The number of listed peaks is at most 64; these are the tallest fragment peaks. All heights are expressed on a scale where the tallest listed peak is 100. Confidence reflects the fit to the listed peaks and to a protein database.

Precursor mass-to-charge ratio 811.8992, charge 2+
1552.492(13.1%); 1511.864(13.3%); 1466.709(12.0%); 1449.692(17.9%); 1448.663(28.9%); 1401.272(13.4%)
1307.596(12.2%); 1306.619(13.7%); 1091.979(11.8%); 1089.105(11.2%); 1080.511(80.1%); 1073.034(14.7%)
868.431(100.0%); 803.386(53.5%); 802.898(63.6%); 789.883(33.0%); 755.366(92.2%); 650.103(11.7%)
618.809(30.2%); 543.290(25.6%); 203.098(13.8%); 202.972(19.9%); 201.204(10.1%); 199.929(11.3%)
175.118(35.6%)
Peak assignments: 175.118 y1 +R, 868.431 y7, 1080.511 y9 +PD, 618.809 y10++ +R, 543.290 b5, 755.366 b7 +PD, 1306.619 b11, 1448.663 b13 +AA, 802.898 p-H2O++, 803.386 p-NH3++
Assignment: VSAERPDWTYTAAR - 90%
PTMs: none; Elemental formula: C71H107N21O23; Calculated monoisotopic mass: 1621.7849 Da; Precursor mass error: -0.6 ppm; Backbone bonds with an ion: 5 of 13; Protein: Ribonucleoside-diphosphate reductase subunit alpha (nrdA, O66503); Organism: Aquifex aeolicus; Precursor neutral mass: 1621.784 Da; Stretches of unproven order: V1-E4, P6-D7, W8-T11

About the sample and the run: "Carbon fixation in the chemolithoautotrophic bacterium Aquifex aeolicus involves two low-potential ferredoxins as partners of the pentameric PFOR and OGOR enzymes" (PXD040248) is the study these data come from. In terms of species, the sample is from Aquifex aeolicus. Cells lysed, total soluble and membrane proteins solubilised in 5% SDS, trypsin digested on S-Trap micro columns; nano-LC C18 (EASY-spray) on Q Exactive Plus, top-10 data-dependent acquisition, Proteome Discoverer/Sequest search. Digestion enzyme: trypsin. These are HCD spectra.